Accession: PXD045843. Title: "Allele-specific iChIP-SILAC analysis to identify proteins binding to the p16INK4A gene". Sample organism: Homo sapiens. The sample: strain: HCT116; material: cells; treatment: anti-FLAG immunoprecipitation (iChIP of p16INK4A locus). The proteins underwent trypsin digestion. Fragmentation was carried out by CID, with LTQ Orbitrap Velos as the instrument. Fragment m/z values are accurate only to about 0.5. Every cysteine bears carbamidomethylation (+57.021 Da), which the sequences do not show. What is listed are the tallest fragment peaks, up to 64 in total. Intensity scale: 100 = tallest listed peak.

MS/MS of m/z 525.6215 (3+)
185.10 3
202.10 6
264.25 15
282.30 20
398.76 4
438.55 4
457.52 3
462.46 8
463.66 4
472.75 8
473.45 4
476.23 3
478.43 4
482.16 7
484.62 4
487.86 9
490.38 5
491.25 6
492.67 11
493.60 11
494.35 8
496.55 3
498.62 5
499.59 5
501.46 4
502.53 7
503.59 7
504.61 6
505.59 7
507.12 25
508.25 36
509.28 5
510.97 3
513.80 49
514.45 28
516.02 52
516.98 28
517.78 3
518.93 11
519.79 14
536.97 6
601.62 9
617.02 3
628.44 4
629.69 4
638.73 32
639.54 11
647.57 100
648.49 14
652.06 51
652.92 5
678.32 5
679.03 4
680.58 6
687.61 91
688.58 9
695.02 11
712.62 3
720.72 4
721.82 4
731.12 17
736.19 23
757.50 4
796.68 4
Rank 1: NSATEAAK[Label:13C(6)]PAK[Label:13C(6)]PDEK[Label:13C(6)] (near certain, 99%)
Formula: C47[13C]18H109N19O25
Precursor error: -1.2 ppm
Explained intensity: 42%
Marked peaks:
mz,ion
282.30,y2
494.35,y4
628.44,y5
398.76,y7++
501.46,y9++
536.97,y10++
601.62,y11++
652.06,y12++
687.61,y13++
731.12,y14++
487.86,y14+++
202.10,b2
647.57,b13++
264.25,y2-H2O
476.23,y4-H2O
185.10,b2-NH3
519.79,precursor-H2O+++